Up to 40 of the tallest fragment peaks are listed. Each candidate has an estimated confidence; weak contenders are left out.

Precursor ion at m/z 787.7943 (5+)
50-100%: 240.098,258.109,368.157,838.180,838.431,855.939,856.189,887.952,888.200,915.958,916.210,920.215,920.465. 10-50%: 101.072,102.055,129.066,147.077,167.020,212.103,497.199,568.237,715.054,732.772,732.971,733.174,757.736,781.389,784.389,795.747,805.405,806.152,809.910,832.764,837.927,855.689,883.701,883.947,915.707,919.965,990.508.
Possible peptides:
- EQQEAIEHIDEVQNEIDRLNEQASEEILKVEQK at M+1 (toss-up)
Neutral mass: 3933.935 Da (M+1 peak)
Matched peaks:
757.736 → y(19)^3+
795.747 → y(20)^3+
838.431 → y(21)^3+
990.508 → y(25)^3+
258.109 → b(2)
240.098 → b(2)-18
368.157 → b(3)-18
497.199 → b(4)-18
568.237 → b(5)-18
102.055 → a(1)
101.072 → immonium Q

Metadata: Organism of origin: Homo sapiens. The sample: material: cells; strain: 143B.TK- and its rho0 derivative (mixed); method: SILAC labelling, Q Exactive; silac mix: rho0 cells versus parental 143B.TK- cells. Digestion was done with trypsin. Fragmentation type: HCD.